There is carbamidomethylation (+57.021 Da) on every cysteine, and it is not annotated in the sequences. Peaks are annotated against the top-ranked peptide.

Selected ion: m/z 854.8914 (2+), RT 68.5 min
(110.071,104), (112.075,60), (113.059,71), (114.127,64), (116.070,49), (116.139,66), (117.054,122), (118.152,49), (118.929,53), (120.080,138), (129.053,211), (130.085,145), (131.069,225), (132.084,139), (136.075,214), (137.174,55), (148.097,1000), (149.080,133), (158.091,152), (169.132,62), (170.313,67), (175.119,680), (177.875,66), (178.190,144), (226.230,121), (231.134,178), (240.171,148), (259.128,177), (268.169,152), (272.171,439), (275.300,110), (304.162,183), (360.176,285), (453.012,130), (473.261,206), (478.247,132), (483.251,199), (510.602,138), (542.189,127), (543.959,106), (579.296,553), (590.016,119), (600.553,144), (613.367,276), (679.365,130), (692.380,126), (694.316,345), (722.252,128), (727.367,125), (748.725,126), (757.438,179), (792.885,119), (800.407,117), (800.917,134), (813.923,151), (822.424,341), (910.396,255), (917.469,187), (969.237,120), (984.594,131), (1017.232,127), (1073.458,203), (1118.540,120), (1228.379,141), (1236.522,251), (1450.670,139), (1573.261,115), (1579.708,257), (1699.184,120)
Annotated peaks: 175.119 (y1 +R), 478.247 (y4 +AMT), 579.296 (y5 +T), 694.316 (y6 +D), 910.396 (y8 +TD), 1073.458 (y9 +Y), 1236.522 (y10 +Y), 1450.670 (y12 +TL), 1579.708 (y13 +E), 130.085 (b1 +[+28.0313]-T), 259.128 (b2 +E), 360.176 (b3 +T), 473.261 (b4 +L), 158.091 (y1-NH3), 231.134 (a2), 136.075 (imm(Y))
Candidate: [+28.0313]-TETLYYTDDTAMTR, highly likely
Theoretical neutral mass: 1707.7662 Da
Bond coverage: 10 of 13
Source protein: ADP-ribosylhydrolase ARH3 (Adprs, Q8CG72)
Protein positions: 76-89
Taxon: Mus musculus

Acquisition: The sample was taken from Mus musculus. Sample conditions: strain: C57BL/6; material: primary cortical neurons (embryonic, 7 days in vitro); medium: neurobasal medium with B27; extract: N-terminal peptide enrichment (TAILS); fraction: fraction 1. The digestion used trypsin. Acquisition details: instrument LTQ Orbitrap, fragmentation HCD.